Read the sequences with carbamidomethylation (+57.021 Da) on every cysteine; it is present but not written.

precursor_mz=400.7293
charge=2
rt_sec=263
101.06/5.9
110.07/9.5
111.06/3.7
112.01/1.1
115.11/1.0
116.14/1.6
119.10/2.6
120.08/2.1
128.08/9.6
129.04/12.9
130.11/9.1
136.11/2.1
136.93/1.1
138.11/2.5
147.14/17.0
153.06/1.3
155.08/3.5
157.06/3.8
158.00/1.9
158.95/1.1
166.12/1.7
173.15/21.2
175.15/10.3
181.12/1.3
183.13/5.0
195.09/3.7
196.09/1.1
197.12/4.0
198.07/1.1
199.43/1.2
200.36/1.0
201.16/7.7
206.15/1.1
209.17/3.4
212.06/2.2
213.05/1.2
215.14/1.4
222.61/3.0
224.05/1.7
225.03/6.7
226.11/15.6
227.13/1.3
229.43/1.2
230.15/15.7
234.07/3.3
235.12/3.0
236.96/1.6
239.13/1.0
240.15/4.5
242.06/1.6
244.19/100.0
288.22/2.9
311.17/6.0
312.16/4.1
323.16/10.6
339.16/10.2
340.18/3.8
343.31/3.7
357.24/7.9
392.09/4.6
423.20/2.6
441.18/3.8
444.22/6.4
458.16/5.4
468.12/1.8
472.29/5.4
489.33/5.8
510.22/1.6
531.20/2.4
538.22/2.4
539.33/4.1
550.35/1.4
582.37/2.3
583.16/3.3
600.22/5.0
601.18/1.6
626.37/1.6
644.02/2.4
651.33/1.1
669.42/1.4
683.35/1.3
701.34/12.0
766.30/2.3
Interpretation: VTQLDPK (prob. 0.85) / ENISLPK (prob. 0.10)
The evidence is split between these peptides.
PTMs: none
Calculated mass: 799.4440 Da
Precursor error: +0.1 ppm
Backbone bonds with an ion: 5 of 6
Order not shown by the fragments: L4-D5
Assigned peaks for the first candidate:
129.04 → y1-H2O+
147.14 → y1+
173.15 → a2+
183.13 → b2-H2O+
201.16 → b2+
226.11 → y2-H2O+
244.19 → y2+
311.17 → b3-H2O+
472.29 → y4+
539.33 → b5-H2O+
582.37 → y5-H2O+
701.34 → y6+

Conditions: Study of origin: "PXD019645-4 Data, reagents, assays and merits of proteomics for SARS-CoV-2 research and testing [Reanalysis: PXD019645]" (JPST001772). Protease for the digest: trypsin. Instrument = Orbitrap Fusion Lumos. Fragment tolerance: 0.5 m/z.